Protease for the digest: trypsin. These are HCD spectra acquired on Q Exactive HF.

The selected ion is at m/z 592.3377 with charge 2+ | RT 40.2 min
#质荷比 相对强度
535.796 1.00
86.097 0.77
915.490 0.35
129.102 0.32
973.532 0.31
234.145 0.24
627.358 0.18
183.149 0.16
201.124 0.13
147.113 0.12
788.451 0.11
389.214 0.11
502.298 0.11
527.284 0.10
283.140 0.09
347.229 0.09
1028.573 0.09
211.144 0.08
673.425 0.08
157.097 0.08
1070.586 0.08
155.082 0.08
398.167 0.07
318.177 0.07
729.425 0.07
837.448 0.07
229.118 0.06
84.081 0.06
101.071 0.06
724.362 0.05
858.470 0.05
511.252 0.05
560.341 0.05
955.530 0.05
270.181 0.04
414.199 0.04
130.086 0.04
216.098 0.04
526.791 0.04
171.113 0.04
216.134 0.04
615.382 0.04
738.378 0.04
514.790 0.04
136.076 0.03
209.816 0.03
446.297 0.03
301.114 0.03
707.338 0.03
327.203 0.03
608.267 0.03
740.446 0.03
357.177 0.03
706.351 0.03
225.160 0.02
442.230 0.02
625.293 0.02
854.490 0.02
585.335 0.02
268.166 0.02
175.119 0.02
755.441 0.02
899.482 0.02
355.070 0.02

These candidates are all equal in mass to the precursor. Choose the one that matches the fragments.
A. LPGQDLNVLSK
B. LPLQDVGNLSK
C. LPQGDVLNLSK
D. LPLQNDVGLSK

A, LPGQDLNVLSK. Matched b and y ions stand at 15 for A, 8 for B, 11 for C and 8 for D.

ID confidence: 99%
Labelled peaks:
* 535.796 = y10++
* 86.097 = imm. L/I
* 129.102 = y1-H2O
* 973.532 = y9
* 234.145 = y2
* 183.149 = a2
* 201.124 = internal-LS
* 147.113 = y1
* 788.451 = y7
* 527.284 = y10-NH3++
* 283.140 = internal-PGQ
* 347.229 = y3
* 211.144 = b2
* 673.425 = y6
* 1070.586 = y10
* 155.082 = internal-PG
* 398.167 = internal-PGQD
* 837.448 = b8
* 229.118 = internal-DL
* 84.081 = imm. K-NH3
* 101.071 = imm. Q
* 511.252 = b5
* 560.341 = y5
* 955.530 = y9-H2O
* 414.199 = internal-GQDL
* 130.086 = y1-NH3
* 526.791 = y10-H2O++
* 216.134 = y2-H2O
* 738.378 = b7
* 446.297 = y4
* 301.114 = internal-GQD
* 327.203 = internal-LNV
* 357.177 = internal-QDL
* 442.230 = internal-DLNV
* 625.293 = internal-PGQDLN
* 268.166 = b3
* 899.482 = y8-NH3